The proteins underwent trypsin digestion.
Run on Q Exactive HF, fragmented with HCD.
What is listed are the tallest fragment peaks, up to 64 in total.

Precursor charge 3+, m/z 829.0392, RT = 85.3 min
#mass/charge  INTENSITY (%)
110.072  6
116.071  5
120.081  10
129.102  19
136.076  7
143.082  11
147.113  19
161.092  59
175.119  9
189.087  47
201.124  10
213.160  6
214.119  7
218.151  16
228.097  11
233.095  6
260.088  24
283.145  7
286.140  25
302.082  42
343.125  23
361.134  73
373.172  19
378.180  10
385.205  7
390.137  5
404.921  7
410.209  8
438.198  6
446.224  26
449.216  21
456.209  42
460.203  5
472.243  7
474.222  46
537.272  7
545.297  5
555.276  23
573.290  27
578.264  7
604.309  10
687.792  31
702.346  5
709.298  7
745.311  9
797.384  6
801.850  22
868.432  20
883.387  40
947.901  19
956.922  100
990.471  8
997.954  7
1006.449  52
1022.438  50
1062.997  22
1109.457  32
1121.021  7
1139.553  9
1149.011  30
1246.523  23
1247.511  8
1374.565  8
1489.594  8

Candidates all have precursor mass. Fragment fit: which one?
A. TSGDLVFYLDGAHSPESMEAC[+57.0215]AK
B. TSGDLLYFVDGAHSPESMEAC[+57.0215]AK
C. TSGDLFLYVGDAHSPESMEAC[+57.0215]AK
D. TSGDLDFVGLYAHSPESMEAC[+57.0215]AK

Candidate A.

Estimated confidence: 0.99
Peak annotations:
956.922  y17^2+
361.134  b4
161.092  a2
1006.449  y18^2+
1022.438  y9
189.087  b2
474.222  b5
456.209  b5-18
883.387  y16^2+
1109.457  y10
687.792  y13^2+
1149.011  y21^2+
573.290  b6
446.224  a5
286.140  int(GDL)
260.088  int(SGD)
555.276  b6-18
343.125  b4-18
1246.523  y11
1062.997  y19^2+
801.850  y15^2+
449.216  y4
129.102  y1-18
373.172  int(SGDL)
147.113  y1
947.901  y17-18^2+
218.151  y2
228.097  b3-18
201.124  y2-17
378.180  y3
120.081  imm F
745.311  y14^2+
410.209  int(VFY)
1374.565  y13
1489.594  y14
136.076  imm Y
709.298  y6
997.954  y18-17^2+
578.264  y5
213.160  int(LV)
110.072  imm H
545.297  a6
702.346  b7-18